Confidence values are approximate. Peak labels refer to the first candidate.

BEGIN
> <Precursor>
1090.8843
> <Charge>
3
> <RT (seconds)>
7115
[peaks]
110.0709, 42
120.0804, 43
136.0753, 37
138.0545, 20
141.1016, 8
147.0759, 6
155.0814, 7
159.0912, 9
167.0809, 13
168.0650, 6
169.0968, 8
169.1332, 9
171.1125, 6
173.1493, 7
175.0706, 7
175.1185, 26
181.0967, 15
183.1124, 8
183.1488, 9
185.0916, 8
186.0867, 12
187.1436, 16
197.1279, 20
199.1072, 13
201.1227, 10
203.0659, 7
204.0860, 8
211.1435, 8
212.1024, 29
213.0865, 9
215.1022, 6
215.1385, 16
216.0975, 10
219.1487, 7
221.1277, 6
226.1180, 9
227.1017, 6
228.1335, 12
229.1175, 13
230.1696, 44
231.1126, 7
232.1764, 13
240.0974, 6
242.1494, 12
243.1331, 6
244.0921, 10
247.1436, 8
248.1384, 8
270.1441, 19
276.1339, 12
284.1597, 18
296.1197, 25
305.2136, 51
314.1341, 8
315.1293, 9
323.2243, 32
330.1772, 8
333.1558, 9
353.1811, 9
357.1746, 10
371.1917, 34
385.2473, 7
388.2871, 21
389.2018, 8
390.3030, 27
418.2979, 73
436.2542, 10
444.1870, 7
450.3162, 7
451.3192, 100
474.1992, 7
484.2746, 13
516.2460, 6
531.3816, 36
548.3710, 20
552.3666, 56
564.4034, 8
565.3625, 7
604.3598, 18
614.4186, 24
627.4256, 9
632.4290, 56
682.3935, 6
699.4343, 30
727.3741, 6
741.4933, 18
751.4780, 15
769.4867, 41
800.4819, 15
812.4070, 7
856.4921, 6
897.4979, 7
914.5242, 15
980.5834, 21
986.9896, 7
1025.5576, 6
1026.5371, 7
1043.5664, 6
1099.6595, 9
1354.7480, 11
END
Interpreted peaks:
451.3192: y1
552.3666: y2
699.4343: y3
800.4819: y4
914.5242: y5
1043.5664: y6
1354.7480: y9
175.0706: b2
389.2018: b4
897.4979: y5-NH3
1025.5576: y6-H2O
1026.5371: y6-NH3
270.1441: b3-H2O
371.1917: b4-H2O
484.2746: b5-H2O
147.0759: a2
314.1341: int DPT
315.1293: int EGQ
333.1558: int GQF
357.1746: int IEN
120.0804: immonium F
136.0753: immonium Y
305.2136: tag ion
Sequences that fit: {"SSLTIQFVEGQFVDSYDPTIENTFTK[TMTpro]": 0.90}
Monoisotopic mass: 3269.6304 Da
Matched intensity: 31%
Bonds covered: 9 of 25
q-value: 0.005
Protein's organism: Mus musculus
Residues the ladder does not order: L3-T4, I5-D17, P18-I20

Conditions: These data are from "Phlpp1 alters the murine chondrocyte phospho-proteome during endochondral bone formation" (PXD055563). The sample was taken from Mus musculus. Recorded for this sample: material: chondrocytes; extract: total protein (unenriched); fraction: 09. enzyme=trypsin. What were the spectra measured on? Orbitrap Fusion Lumos.